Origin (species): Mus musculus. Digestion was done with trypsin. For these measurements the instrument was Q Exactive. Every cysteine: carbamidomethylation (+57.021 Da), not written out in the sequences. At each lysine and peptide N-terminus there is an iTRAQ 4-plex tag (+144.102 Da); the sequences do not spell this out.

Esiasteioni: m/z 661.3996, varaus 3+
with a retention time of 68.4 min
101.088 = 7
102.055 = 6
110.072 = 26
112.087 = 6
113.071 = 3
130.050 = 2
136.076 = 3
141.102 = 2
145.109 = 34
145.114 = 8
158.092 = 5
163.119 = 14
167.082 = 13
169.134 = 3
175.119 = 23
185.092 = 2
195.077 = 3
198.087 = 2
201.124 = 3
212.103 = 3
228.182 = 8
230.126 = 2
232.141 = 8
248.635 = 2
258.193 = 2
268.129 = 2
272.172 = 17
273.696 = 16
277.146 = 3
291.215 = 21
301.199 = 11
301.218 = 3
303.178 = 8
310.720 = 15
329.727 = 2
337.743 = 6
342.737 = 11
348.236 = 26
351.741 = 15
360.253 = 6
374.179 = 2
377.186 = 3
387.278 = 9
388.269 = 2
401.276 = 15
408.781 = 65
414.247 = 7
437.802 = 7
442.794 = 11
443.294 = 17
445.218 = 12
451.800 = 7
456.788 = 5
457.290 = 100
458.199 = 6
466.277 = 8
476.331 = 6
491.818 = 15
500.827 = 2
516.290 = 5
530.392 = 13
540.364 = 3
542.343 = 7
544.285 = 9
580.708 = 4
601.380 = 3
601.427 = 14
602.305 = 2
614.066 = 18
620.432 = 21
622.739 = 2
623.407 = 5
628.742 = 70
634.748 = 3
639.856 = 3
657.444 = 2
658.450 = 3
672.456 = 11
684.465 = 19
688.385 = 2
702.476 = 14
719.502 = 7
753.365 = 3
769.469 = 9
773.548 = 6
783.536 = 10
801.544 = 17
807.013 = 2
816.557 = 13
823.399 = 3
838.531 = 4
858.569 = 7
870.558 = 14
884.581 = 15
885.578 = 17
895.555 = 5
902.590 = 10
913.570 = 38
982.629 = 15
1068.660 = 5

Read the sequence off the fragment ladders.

The precursor sits at m/z 661.3996 with charge 3+, so the neutral mass is 1981.177 Da.

y series, C-terminal residue first, counted from water plus a proton (19.018):
y1 291.215: +272.197 = K(+144.10)
y2 348.236: +57.021 = G
y3 620.432: +272.196 = K(+144.10)
y4 719.502: +99.070 = V
y5 816.557: +97.055 = P
How far from the last y ion to MH+? 1165.63 = a stretch of undetermined residues

From the N-terminus, the b series, with one proton (1.007) as its origin:
b1 258.193: +257.186 = L/I with the terminal +144.10
b2 530.392: +272.199 = K(+144.10)
b3 601.427: +71.035 = A
b4 702.476: +101.049 = T
b5 801.544: +99.068 = V
b6 902.590: +101.046 = T

Between the cleavages of b 902.590 and y 816.557, by the precursor mass: 264.04 = a stretch of undetermined residues

That gives LKATVT<gap 264.04>PVKGK; these steps do not settle the rest. I and L are not distinguished.

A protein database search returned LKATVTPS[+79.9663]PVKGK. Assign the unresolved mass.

264.04 = PS[+79.9663] (calculated 264.051)
Peptide mass: 1981.182 Da (calculated).

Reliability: near certain, 99%
Annotation: 291.215 (y1); 348.236 (y2); 620.432 (y3); 310.720 (y3^2+); 719.502 (y4); 360.253 (y4^2+); 816.557 (y5); 408.781 (y5^2+); 258.193 (b1); 530.392 (b2); 601.427 (b3); 301.218 (b3^2+); 702.476 (b4); 351.741 (b4^2+); 801.544 (b5); 401.276 (b5^2+); 902.590 (b6); 451.800 (b6^2+); 542.343 (y8-H3PO4^2+); 684.465 (b4-H2O); 342.737 (b4-H2O^2+); 783.536 (b5-H2O); 884.581 (b6-H2O); 442.794 (b6-H2O^2+); 1068.660 (b8-H3PO4); 773.548 (a5); 628.742 (precursor-H3PO4^3+); 201.124 (TV internal); 145.109 (tag ion); 885.578 (b6-H2O isotope)